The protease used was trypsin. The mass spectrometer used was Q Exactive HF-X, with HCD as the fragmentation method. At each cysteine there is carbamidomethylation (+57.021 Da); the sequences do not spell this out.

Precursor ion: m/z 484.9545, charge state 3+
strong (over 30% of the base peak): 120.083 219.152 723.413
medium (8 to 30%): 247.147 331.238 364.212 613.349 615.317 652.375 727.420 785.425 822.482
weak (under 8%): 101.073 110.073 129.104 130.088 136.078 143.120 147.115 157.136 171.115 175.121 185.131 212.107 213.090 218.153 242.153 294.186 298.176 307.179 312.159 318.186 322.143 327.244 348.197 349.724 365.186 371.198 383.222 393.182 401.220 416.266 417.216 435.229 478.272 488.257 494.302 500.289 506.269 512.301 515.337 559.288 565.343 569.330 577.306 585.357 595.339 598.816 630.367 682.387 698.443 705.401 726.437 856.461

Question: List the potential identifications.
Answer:
  QRLNTLPDVIQR - firm

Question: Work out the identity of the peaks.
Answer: y1 +R = 175.121, y3 +IQ = 416.266, y4 +V = 515.337, y5 +D = 630.367, y6 +P = 727.420, y6++ = 364.212, b4 = 512.301, b5 +T = 613.349, b5++ = 307.179, b6 +L = 726.437, b5-H2O = 595.339, b5-H2O++ = 298.176, a1 = 101.073, a5 = 585.357, a6 = 698.443
Probable second peptide in the scan: LAGIDVPER (2+, m/z 485.28): b2 = 185.131, b3 = 242.153, y3 = 401.220, y4 = 500.289, y5 = 615.317, y7 = 785.425, y8 = 856.461